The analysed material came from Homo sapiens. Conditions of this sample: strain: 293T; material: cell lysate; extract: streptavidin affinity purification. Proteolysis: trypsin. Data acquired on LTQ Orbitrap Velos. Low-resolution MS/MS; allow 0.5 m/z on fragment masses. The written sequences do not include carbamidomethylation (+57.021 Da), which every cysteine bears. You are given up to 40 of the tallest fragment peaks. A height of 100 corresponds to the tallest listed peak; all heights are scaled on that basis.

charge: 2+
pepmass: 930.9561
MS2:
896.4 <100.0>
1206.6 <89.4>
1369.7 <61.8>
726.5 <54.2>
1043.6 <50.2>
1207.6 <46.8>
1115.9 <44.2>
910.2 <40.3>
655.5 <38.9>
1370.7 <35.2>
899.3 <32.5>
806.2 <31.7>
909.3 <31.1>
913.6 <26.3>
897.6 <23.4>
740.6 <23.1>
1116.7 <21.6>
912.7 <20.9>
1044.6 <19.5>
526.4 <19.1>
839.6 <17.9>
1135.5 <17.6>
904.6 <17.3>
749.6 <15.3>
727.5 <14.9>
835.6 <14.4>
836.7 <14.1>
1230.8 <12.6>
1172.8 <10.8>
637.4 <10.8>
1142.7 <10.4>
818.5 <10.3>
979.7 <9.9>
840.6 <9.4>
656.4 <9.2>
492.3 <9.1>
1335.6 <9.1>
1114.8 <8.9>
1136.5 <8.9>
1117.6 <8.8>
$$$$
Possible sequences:
- YSLQYYM[Oxidation]GLAEELVR[Label:13C(6)15N(4)] (confidence 99%)
Monoisotopic mass: 1859.9003 Da | Bond coverage: 10 of 14 | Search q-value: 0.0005 | Organism: Homo sapiens | Neutral mass: 1859.898 Da | Residues whose order the peaks leave open: Y1-S2, E12-R15
Peak assignments:
492.3 b4
526.4 y4
637.4 b5-H2O or y5-H2O
655.5 y5
656.4 y5 13C
726.5 y6
727.5 y6 13C
740.6 y12-H2O^2+
749.6 y12^2+
806.2 y13^2+
818.5 b6
839.6 y7
840.6 y7 13C
896.4 y8
897.6 y8 13C
1043.6 y9
1044.6 y9 13C
1135.5 b9
1136.5 b9 13C
1206.6 y10
1207.6 y10 13C
1335.6 b11
1369.7 y11
1370.7 y11 13C